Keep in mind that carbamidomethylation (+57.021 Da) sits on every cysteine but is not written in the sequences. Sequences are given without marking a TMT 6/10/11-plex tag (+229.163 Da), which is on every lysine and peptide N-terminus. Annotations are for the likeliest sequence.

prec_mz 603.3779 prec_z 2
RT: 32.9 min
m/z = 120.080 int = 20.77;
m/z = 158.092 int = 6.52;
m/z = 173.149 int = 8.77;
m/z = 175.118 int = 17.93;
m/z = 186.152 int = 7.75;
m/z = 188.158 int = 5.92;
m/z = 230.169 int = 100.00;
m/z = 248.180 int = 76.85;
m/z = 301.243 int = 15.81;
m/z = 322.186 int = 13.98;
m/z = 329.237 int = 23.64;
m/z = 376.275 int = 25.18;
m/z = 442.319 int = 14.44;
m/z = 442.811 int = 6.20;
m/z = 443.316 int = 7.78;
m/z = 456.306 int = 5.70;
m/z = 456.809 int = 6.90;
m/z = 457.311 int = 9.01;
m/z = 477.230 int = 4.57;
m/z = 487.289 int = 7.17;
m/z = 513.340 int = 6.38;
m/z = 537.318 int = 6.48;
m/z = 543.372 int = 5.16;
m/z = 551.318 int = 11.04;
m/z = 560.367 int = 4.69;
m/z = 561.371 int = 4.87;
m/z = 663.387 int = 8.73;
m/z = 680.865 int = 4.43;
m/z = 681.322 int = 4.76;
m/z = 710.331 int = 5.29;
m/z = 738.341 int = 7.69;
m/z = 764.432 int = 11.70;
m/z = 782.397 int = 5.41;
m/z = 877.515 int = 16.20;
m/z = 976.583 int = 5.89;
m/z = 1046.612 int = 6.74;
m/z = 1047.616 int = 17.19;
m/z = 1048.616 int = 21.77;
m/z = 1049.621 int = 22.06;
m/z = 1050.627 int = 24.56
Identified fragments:
376.275	y1+ +K
663.387	y4+ +GTE
764.432	y5+ +T
877.515	y6+ +L
329.237	b1+ +V
442.319	b2+ +L
543.372	b3+ +T
301.243	a1+
230.169	cleaved tag
Likeliest peptide: VLTGTEK
Confidence: high
Theoretical neutral mass: 1204.7433 Da
Bonds covered: 4 of 6
Source protein: Phospholipid-transporting ATPase ABCA1 (ABCA1, O95477)
Location: 607-613
Measured neutral mass: 1204.741 Da
Stretches of unproven order: G4-E6

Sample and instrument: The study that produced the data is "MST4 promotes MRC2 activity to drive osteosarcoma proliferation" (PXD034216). Organism of origin: Homo sapiens. Conditions of this sample: strain: SaOS-2; material: osteosarcoma cells; tmt mix: MST4 overexpression and empty vector control, three replicates each. For digestion, trypsin was used. Instrument: Orbitrap Fusion, HCD.